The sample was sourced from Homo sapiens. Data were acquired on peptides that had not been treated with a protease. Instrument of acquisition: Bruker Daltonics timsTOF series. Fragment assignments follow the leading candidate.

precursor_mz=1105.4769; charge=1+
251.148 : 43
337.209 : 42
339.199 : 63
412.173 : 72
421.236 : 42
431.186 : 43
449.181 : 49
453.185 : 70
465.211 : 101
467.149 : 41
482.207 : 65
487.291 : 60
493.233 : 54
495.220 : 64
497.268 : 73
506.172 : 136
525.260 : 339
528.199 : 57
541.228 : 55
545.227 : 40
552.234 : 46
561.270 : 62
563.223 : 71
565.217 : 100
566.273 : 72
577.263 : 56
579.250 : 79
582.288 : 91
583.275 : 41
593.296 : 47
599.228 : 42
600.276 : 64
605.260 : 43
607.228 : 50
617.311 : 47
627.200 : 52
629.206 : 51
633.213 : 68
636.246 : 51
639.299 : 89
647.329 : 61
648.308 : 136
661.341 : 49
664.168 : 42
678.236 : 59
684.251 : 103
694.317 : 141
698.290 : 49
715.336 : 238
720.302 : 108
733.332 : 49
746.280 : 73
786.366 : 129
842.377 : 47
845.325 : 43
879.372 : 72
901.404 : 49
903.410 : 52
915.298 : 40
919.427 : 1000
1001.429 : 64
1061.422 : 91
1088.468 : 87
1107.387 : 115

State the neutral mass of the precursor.
1104.470 Da, the result of (m/z minus 1.00728) times 1.

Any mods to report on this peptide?
Modifications to report: none.

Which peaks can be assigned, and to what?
[(694.317, "y(6)"), (919.427, "y(8) +PQ"), (412.173, "b(4)"), (525.260, "b(5) +I"), (582.288, "b(6) +G"), (639.299, "b(7) +G"), (786.366, "b(8) +F"), (901.404, "b(9) +D"), (449.181, "y(3)-H2O"), (563.223, "y(5)-H2O"), (497.268, "a(5)"), (1088.468, "prec-NH3"), (339.199, "int(PQI)")]

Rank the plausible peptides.
GEPQIGGFDW - 99%

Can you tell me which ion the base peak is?
Ion y(8) is the peak at m/z 919.427: the last 8 residues (PQIGGFDW), charge 1+.

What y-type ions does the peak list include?
y6 and y8.

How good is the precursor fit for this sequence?
The calculated m/z is 1105.4949, so the error is -16.3 ppm.

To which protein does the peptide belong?
Polypeptide N-acetylgalactosaminyltransferase 12 (GALNT12, Q8IXK2), residues 272 to 281.